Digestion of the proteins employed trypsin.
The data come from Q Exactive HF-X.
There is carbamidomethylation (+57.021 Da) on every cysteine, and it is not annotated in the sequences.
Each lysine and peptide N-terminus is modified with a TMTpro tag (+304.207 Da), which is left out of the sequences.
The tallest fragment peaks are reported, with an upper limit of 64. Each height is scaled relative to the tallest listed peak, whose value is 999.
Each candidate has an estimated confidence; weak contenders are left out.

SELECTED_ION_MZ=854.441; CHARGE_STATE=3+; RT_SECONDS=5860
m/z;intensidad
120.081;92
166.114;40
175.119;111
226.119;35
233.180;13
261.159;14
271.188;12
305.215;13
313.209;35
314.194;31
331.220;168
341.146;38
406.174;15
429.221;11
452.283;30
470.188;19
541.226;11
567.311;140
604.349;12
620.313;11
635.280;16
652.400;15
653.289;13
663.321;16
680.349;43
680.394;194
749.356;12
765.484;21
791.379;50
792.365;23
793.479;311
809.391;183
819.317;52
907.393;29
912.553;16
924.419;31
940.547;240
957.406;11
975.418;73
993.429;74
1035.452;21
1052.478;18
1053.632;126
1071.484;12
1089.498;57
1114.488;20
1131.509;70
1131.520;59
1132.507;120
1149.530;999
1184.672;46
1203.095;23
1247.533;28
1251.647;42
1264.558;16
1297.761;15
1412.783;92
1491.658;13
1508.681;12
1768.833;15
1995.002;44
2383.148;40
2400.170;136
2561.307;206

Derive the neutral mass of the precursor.
2560.301 Da = 3 × (m/z − 1.00728).

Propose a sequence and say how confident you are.
FDLIFLMLDPQDEAYDRR (prob. 0.99)

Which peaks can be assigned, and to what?
| m/z | ion |
|---|---|
| 175.119 | y1 +R |
| 331.220 | y2 +R |
| 166.114 | y2^2+ |
| 680.349 | y5 +AYD |
| 809.391 | y6 +E |
| 924.419 | y7 +D |
| 1052.478 | y8 +Q |
| 1149.530 | y9 +P |
| 1264.558 | y10 +D |
| 1508.681 | y12 +ML |
| 1768.833 | y14 +FL |
| 1995.002 | y16 +LI |
| 452.283 | b1 +F |
| 567.311 | b2 +D |
| 680.394 | b3 +L |
| 793.479 | b4 +I |
| 940.547 | b5 +F |
| 1053.632 | b6 +L |
| 1184.672 | b7 +M |
| 1297.761 | b8 +L |
| 1412.783 | b9 +D |
| 313.209 | y2-18 |
| 314.194 | y2-17 |
| 429.221 | y3-17 |
| 663.321 | y5-17 |
| 791.379 | y6-18 |
| 792.365 | y6-17 |
| 907.393 | y7-17 |
| 1035.452 | y8-17 |
| 1131.520 | y9-18 |
| 1132.507 | y9-17 |
| 1247.533 | y10-17 |
| 1491.658 | y12-17 |
| 652.400 | a3 |
| 765.484 | a4 |
| 912.553 | a5 |
| 2561.307 | precursor |
| 226.119 | int(PQ) |
| 261.159 | int(IF) |
| 341.146 | int(DPQ) |
| 470.188 | int(PQDE) |
| 541.226 | int(PQDEA) |
| 120.081 | F immonium |
| 305.215 | whole tag |